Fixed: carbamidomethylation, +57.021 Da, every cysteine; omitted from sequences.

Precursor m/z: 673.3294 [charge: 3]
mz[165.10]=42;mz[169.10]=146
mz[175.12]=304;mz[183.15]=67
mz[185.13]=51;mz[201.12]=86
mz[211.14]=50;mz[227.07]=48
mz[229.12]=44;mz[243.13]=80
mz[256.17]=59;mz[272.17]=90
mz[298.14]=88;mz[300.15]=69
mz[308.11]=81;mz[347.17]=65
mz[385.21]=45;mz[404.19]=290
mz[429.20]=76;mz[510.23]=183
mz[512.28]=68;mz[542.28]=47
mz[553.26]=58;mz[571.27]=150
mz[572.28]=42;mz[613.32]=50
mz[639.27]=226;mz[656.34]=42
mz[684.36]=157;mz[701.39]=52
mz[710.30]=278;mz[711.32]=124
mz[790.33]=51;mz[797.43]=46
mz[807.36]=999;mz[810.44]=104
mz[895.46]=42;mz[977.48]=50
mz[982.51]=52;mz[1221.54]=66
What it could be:
- AAIEADLIEDGLPAEYGDR: firm
Modifications: none
Elemental formula: C87H136N22O33
Theoretical neutral mass: 2016.9640 Da
Precursor error: +1.2 ppm
Share of listed intensity explained: 81%
From protein: Cobalamin (Vitamin B12) synthesis (cobW, Q1LS65)
Position in protein: 297-315
Observed mass: 2016.966 Da
Peak identities: 169.10 [internal PA] | 175.12 [y(1)] | 183.15 [internal LP-CO] | 185.13 [internal AI] | 201.12 [internal DL-CO] | 211.14 [internal LP] | 229.12 [internal DL] | 243.13 [internal IE] | 256.17 [b(3)] | 298.14 [internal PAE] | 300.15 [internal ADL] | 347.17 [y(3)] | 385.21 [b(4)] | 404.19 [y(7)++] | 429.20 [internal IEAD] | 510.23 [y(4)] | 553.26 [b(6)-H2O] | 571.27 [b(6)] | 639.27 [y(5)] | 684.36 [b(7)] | 710.30 [y(6)] | 790.33 [y(7)-NH3] | 797.43 [b(8)] | 807.36 [y(7)] | 977.48 [y(9)] | 1221.54 [y(11)]

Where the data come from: The sample under study is from Cupriavidus metallidurans CH34. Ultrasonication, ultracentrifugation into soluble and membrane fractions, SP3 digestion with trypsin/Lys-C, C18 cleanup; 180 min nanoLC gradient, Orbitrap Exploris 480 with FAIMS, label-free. Sample conditions: medium: Tris-buffered mineral salt medium with sodium gluconate. The enzyme used for digestion was trypsin. Data were collected with HCD fragmentation on Orbitrap Exploris 480.